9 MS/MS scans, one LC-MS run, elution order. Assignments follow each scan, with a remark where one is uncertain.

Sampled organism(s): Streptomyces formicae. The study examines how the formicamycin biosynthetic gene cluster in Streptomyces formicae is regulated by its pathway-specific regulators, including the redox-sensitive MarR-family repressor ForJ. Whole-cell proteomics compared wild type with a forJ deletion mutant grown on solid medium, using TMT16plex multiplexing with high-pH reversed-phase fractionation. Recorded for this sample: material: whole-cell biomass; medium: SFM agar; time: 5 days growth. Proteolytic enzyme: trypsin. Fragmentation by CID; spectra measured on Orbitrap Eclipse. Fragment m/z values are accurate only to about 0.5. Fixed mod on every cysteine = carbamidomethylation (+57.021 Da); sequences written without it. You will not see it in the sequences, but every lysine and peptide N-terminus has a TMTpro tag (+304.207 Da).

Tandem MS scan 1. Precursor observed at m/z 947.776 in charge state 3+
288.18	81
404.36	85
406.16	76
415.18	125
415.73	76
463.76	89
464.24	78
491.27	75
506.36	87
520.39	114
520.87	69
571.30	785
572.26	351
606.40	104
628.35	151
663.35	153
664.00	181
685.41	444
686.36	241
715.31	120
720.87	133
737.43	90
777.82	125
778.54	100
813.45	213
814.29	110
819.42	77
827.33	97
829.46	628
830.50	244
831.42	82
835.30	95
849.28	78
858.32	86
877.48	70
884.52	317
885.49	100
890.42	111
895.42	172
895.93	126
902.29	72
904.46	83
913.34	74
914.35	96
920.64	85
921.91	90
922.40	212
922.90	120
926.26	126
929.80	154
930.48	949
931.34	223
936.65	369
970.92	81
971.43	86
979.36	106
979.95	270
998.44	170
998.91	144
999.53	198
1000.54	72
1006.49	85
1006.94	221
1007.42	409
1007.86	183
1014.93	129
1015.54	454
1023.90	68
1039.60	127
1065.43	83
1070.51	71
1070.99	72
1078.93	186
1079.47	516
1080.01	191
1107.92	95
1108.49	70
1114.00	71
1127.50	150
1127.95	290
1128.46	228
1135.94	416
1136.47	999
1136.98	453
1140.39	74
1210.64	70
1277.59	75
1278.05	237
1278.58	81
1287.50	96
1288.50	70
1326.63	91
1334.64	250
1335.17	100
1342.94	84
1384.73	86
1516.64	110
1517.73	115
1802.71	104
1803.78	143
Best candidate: VSHSNPLGNDN[+0.9840]NCENAQNPGELR
Estimated confidence: tentative
Other contenders: VSHSNPLGN[+0.9840]DNNCENAQNPGELR (tentative)
The peaks do not settle the modification site.
Source protein: Lipoprotein (KY5_1924c, A0A291Q5Q7)
Location: 93-115
Fragment matches for the leading candidate: 1136.47 [b18++], 571.30 [y5+], 829.46 [b5+], 1079.47 [b17++], 685.41 [y6+], 1007.42 [y18++], 572.26 [y5+ isotope], 884.52 [y8+], 830.50 [b5+ isotope], 686.36 [y6+ isotope], 1278.05 [b21++], 813.45 [y7+], 922.40 [b14++], 998.44 [y9+], 663.35 [b10++], 628.35 [b3+], 1127.50 [y10+], 1803.78 [y16+ isotope], 720.87 [b11++], 1014.93 [b16++], 1039.60 [b7+], 415.18 [b5++], 777.82 [b12++], 715.31 [b4+], 1517.73 [y13+ isotope], 520.39 [b7++], 1516.64 [y13+], 814.29 [y7+ isotope], 979.36 [b15++], 1802.71 [y16+], 885.49 [y8+ isotope], 1287.50 [y11+], 463.76 [b6++], 404.36 [b1+], 288.18 [y2+], 491.27 [b2+], 913.34 [b14-H2O++], 902.29 [y16++], 1288.50 [y11+ isotope], 1210.64 [b9+]

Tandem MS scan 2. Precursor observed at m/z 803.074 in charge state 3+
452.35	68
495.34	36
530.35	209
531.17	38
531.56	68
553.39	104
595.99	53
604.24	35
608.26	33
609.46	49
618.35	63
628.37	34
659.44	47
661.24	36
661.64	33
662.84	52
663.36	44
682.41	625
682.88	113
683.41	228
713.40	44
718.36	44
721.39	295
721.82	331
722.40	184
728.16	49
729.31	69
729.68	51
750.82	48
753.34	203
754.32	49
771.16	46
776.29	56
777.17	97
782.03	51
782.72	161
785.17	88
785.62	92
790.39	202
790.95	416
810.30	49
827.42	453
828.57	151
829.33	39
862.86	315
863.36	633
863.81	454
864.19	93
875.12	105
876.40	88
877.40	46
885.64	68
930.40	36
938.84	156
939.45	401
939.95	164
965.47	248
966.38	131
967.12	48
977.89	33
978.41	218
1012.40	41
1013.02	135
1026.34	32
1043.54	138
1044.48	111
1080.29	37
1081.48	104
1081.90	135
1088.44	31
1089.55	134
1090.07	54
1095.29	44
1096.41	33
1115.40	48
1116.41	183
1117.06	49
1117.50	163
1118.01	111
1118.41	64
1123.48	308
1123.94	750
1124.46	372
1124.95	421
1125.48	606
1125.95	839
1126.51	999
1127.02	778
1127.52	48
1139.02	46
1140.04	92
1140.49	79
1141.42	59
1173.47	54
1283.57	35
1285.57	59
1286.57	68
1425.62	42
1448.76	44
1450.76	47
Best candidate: FTEAPDRLESEPAEFHAR with an M+1 precursor
Estimated confidence: firm
Other contenders: nothing close
Monoisotopic mass: 2405.1936 Da
Source protein: Thymidylate kinase (tmk, A0A291QD58)
Location: 652-669
Residues the ladder does not order: P5-D6, L8-E9, P12-A13, F15-H16
Fragment matches: 863.36 [y15++], 682.41 [b3+ or b9++], 827.42 [y7+], 721.82 [y12++], 965.47 [b6+], 978.41 [y17++], 530.35 [y4+], 753.34 [b4+], 790.39 [b11++], 1116.41 [b17++], 938.84 [b14++], 828.57 [y7+ isotope], 1043.54 [y9+], 966.38 [b6+ isotope], 1044.48 [y9+ isotope], 1081.48 [b16++], 553.39 [b2+], 452.35 [b1+], 1285.57 [y11+], 754.32 [b4+ isotope], 1450.76 [b10+], 659.44 [y5+], 531.17 [y4+ isotope]

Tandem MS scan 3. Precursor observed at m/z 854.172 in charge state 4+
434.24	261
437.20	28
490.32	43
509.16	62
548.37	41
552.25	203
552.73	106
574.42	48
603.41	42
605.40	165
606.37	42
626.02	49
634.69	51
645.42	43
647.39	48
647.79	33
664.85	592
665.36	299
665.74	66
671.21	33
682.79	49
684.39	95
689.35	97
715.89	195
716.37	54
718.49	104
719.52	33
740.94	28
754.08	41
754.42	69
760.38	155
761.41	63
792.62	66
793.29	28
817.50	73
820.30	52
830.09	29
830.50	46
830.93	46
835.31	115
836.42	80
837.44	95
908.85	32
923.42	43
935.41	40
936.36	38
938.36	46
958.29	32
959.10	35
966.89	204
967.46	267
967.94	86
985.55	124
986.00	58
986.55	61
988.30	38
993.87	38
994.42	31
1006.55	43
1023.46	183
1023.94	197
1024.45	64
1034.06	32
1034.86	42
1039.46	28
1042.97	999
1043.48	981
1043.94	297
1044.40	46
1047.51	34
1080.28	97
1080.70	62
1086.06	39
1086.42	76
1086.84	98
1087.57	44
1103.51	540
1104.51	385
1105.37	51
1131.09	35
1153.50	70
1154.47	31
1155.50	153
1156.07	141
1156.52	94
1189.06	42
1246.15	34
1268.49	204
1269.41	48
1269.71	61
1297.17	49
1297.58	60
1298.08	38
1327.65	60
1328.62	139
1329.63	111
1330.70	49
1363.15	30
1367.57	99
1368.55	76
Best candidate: EPGTAYDDDVLGKDPQPADMDHYVR with an M+1 precursor
Estimated confidence: firm
Other contenders: nothing close
Monoisotopic mass: 3411.6538 Da
Source protein: Neutral metalloproteinase (KY5_2644, A0A291Q7R8)
Location: 252-276
Residues the ladder does not order: P2-A5, G12-K13, P15-Q16, P17-A18, M20-H22, Y23-V24
Fragment matches: 1042.97 [b14++], 664.85 [y11++], 1103.51 [y9+], 1104.51 [y9+ isotope], 967.46 [y14++], 434.24 [b1+], 1268.49 [b9+], 552.25 [y9++], 1023.94 [y15++], 715.89 [y16+++], 760.38 [b5+], 1155.50 [b16++], 1328.62 [y11+], 985.55 [b13++], 1329.63 [y11+ isotope], 1367.57 [b10+], 1080.28 [b24+++], 689.35 [y5+ or b4+], 684.39 [b10++], 1086.42 [y9-NH3+], 1368.55 [b10+ isotope], 1153.50 [b8+], 761.41 [b5+ isotope], 820.30 [y6+], 1297.17 [b19++], 1269.41 [b9+ isotope], 923.42 [b6+], 935.41 [y7+], 1154.47 [b8+ isotope], 437.20 [y3+]

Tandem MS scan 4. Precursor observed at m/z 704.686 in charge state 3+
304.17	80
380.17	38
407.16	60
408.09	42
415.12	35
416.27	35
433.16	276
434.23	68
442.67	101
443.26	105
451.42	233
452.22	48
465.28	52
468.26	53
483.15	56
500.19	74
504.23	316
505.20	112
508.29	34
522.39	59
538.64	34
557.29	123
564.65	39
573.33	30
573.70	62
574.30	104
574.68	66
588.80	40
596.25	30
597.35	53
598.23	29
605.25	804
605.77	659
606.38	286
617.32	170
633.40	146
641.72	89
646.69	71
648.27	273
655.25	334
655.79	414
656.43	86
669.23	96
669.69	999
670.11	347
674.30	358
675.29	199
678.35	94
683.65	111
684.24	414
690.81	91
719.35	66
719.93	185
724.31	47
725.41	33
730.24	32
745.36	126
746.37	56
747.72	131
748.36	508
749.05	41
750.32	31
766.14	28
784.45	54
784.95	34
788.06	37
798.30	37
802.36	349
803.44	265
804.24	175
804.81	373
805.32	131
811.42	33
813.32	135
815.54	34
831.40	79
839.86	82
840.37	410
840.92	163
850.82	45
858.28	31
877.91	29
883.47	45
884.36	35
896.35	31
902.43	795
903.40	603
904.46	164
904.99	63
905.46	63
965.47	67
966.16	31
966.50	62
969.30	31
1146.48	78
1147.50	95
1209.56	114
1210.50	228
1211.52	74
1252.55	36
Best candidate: YFDTAPFYGAGLAEER with an M+1 precursor
Estimated confidence: firm
Other contenders: nothing close
Monoisotopic mass: 2110.0332 Da
Source protein: D-threo-aldose 1-dehydrogenase (KY5_0078, A0A291Q0S1)
Location: 44-59
Residues the ladder does not order: F2-T4, P6-F7, E15-R16
Fragment matches: 605.25 [y11++], 902.43 [b5+], 748.36 [b11++], 655.79 [b8++], 684.24 [b9++], 840.37 [b13++], 804.81 [b12++], 674.30 [y6+], 802.36 [y8+], 504.23 [y4+], 433.16 [y3+], 675.29 [y6+ isotope], 617.32 [y5+], 813.32 [b4-H2O+ or y15-H2O++], 745.36 [y7+], 1209.56 [y11+], 505.20 [y4+ isotope], 304.17 [y2+], 831.40 [b4+], 1146.48 [b7+], 434.23 [y3+ isotope], 965.47 [y9+], 719.35 [b10++], 746.37 [y7+ isotope], 597.35 [b2-H2O+], 468.26 [b1+], 415.12 [y3-H2O+]

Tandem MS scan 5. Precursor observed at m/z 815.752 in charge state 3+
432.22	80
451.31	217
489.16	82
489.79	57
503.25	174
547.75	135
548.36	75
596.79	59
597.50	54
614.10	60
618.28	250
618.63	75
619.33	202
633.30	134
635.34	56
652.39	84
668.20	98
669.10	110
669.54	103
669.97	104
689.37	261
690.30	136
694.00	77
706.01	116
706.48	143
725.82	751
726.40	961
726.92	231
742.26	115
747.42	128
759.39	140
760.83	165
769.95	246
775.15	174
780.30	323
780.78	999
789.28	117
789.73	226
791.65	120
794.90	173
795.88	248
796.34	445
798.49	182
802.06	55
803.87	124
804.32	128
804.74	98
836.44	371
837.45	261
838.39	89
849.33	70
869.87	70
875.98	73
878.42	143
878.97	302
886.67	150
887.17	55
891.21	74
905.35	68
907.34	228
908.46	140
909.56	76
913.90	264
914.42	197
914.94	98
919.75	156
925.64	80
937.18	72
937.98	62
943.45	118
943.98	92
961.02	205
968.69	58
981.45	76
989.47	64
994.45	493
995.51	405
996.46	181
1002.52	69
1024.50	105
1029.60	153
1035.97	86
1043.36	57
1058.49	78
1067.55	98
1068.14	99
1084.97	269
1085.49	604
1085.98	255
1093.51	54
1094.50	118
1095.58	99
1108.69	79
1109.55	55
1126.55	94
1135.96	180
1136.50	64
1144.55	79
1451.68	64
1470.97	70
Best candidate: NTINTM[+15.9949]VDQLSAFADQVTR with an M+1 precursor
Estimated confidence: tentative
Other contenders: NTINTM[+15.9949]VDQ[+0.9840]LSAFADQVTR (speculative); NTIN[+0.9840]TM[+15.9949]VDQLSAFADQVTR (speculative); N[+0.9840]TINTM[+15.9949]VDQLSAFADQVTR (speculative)
The extra dalton could be deamidation or an isotope peak.
Source protein: Circadian input-output histidine kinase CikA (KY5_5876, A0A291QHD3)
Location: 633-651
Fragment matches for the leading candidate: 725.82 [b10++ or y13++], 1085.49 [b17++], 994.45 [y9+], 836.44 [y7+], 913.90 [b14++], 689.37 [y6+], 618.28 [y5+], 795.88 [b12-H2O++], 907.34 [y8+], 503.25 [y4+], 878.42 [b13++], 908.46 [y8+ isotope], 690.30 [y6+ isotope], 633.30 [b3+], 747.42 [b4+], 1094.50 [b7+], 669.54 [b9++], 1095.58 [b7+ isotope], 1126.55 [b18-H2O++], 1035.97 [b16++], 849.33 [y15++]

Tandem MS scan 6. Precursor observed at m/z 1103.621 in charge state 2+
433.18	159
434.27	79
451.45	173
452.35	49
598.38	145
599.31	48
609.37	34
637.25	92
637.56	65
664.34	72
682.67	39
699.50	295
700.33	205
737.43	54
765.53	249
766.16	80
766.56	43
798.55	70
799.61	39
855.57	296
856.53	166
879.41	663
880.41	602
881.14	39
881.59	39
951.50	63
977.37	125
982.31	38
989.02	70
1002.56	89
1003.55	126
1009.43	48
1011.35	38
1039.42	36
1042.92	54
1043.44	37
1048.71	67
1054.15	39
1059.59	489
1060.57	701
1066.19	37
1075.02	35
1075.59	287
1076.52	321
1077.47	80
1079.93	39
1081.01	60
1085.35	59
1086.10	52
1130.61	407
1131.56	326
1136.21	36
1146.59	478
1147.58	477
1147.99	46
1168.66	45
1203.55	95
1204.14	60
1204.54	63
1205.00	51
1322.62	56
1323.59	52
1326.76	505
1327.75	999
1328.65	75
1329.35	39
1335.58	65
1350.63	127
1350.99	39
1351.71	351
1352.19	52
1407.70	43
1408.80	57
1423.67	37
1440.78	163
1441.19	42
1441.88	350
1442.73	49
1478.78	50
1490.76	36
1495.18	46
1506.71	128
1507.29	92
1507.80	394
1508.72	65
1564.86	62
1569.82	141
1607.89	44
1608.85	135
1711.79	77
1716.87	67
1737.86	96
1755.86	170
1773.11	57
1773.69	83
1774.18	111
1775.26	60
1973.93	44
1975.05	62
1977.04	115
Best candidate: QGFQNPVAGFGVTFK with an M+1 precursor
Estimated confidence: fair
Other contenders: QGFQN[+0.9840]PVAGFGVTFK (speculative)
The extra dalton could be deamidation or an isotope peak.
Source protein: NADH-quinone oxidoreductase subunit I (nuoI, A0A291QE48)
Location: 34-48
Fragment matches for the leading candidate: 879.41 [b5+], 1326.76 [y10+], 1059.59 [y7+], 1146.59 [b8+], 1130.61 [y8+], 1131.56 [y8+ isotope], 855.57 [y5+], 699.50 [y3+], 1075.59 [b7+], 765.53 [b4+], 451.45 [y1+], 1755.86 [y14-NH3+], 856.53 [y5+ isotope], 1440.78 [y11+], 433.18 [b1+], 598.38 [y2+], 1506.71 [b12+], 1350.63 [b10+], 1737.86 [b14-NH3+], 1203.55 [b9+], 637.25 [b3+], 1002.56 [y6+], 798.55 [y4+], 737.43 [a4+], 1478.78 [a12+], 452.35 [y1+ isotope], 599.31 [y2+ isotope], 1607.89 [b13+], 1407.70 [b11+], 799.61 [y4+ isotope], 609.37 [a3+]

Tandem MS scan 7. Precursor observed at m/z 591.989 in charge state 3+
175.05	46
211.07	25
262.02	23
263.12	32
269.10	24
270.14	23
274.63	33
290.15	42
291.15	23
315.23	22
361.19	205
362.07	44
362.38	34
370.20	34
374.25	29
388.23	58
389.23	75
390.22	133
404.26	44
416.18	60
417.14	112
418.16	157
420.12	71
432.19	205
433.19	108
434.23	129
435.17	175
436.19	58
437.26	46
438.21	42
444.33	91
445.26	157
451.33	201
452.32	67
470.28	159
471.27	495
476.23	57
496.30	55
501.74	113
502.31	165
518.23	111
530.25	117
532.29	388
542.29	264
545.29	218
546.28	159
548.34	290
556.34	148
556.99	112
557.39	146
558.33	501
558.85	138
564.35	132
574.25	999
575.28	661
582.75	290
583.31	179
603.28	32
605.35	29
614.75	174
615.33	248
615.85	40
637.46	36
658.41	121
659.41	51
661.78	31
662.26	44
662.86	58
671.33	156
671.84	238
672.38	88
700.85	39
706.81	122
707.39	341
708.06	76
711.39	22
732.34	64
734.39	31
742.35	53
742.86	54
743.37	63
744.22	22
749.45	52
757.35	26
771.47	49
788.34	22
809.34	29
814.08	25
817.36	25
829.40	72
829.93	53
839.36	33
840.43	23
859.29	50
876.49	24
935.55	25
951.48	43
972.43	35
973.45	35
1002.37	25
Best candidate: DGSFQYLLIAADR with an M+1 precursor
Estimated confidence: good
Other contenders: nothing close
Monoisotopic mass: 1771.9429 Da
Source protein: Geranyl diphosphate 2-C-methyltransferase (KY5_0685, A0A291Q2F3)
Location: 284-296
Residues the ladder does not order: D1-S3
Fragment matches: 558.33 [b7++], 532.29 [y9++], 707.39 [b10++], 615.33 [b8++], 671.84 [b9++], 545.29 [y5+], 361.19 [y3+], 432.19 [y4+], 564.35 [b3+], 658.41 [y6+], 501.74 [b6++], 659.41 [y6+ isotope], 771.47 [y7+], 175.05 [y1+], 362.07 [y3+ isotope], 290.15 [y2+], 839.36 [b5+], 1002.37 [b6+], 840.43 [b5+ isotope], 711.39 [b4+]

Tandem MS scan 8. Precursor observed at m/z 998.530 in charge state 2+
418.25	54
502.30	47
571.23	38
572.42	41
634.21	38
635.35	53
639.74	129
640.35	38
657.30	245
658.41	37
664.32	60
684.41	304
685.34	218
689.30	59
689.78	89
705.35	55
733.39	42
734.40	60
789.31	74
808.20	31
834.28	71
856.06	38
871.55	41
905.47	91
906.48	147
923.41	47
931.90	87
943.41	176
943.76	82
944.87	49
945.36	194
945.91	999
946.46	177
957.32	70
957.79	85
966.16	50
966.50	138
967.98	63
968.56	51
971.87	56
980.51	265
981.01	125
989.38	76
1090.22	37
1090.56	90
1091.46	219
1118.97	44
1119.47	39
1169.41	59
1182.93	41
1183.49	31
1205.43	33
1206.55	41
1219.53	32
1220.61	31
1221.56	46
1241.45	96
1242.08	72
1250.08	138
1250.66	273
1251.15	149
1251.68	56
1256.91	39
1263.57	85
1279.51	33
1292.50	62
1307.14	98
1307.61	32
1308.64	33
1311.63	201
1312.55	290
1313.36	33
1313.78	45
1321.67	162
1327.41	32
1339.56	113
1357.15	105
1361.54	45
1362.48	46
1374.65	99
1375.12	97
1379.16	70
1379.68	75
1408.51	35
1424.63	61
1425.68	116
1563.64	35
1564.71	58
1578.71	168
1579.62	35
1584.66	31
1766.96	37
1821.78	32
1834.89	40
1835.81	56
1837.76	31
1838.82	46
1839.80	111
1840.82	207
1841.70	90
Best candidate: LSEVGDYQDLPIWR with an M+1 precursor
Estimated confidence: tentative
Other contenders: LSEVGDYQ[+0.9840]DLPIWR (speculative)
The extra dalton could be deamidation or an isotope peak.
Fragment matches for the leading candidate: 684.41 [y5+], 1311.63 [b9+], 905.47 [b6+], 1090.56 [y8+], 1424.63 [b10+], 705.35 [a4+], 418.25 [b1+], 1362.48 [y11+ isotope], 1361.54 [y11+], 733.39 [b4+], 571.23 [y4+]

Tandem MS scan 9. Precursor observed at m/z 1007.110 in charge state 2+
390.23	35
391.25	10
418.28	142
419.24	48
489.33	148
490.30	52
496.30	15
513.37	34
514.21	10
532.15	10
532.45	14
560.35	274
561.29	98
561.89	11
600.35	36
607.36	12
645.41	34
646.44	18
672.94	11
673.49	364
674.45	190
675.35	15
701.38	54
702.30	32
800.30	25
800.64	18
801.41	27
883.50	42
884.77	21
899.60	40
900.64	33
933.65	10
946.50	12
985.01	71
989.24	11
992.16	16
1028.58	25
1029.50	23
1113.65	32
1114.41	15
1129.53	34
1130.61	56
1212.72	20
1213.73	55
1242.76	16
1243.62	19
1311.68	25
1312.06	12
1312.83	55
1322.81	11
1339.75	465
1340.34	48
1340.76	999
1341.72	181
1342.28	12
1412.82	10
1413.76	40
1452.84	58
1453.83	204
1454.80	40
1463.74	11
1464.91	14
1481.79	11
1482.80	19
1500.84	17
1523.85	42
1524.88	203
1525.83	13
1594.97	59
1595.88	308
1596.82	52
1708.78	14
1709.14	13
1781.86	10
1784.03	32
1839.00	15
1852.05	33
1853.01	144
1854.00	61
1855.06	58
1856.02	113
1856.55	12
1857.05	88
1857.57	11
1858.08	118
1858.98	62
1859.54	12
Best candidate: LAALPITEVVTSPLQR with an M+1 precursor
Estimated confidence: firm
Other contenders: nothing close
Monoisotopic mass: 2011.2002 Da
Source protein: Phosphatase (KY5_1499c, A0A291Q4U6)
Location: 44-59
Residues the ladder does not order: P5-I6, P13-R16
Fragment matches: 1339.75 [y12+], 673.49 [b4+], 560.35 [b3+], 674.45 [b4+ isotope], 489.33 [b2+], 418.28 [b1+], 561.29 [b3+ isotope], 1594.97 [y15+], 1452.84 [y13+], 701.38 [y6+], 490.30 [b2+ isotope], 419.24 [b1+ isotope], 883.50 [b6+], 1523.85 [y14+], 899.60 [y8+], 600.35 [y5+], 390.23 [a1+], 513.37 [y4+], 645.41 [a4+], 1129.53 [y10+], 702.30 [y6+ isotope], 1113.65 [b8+], 1311.68 [b10+], 1028.58 [y9+], 1212.72 [b9+], 514.21 [y4+ isotope], 1412.82 [b11+]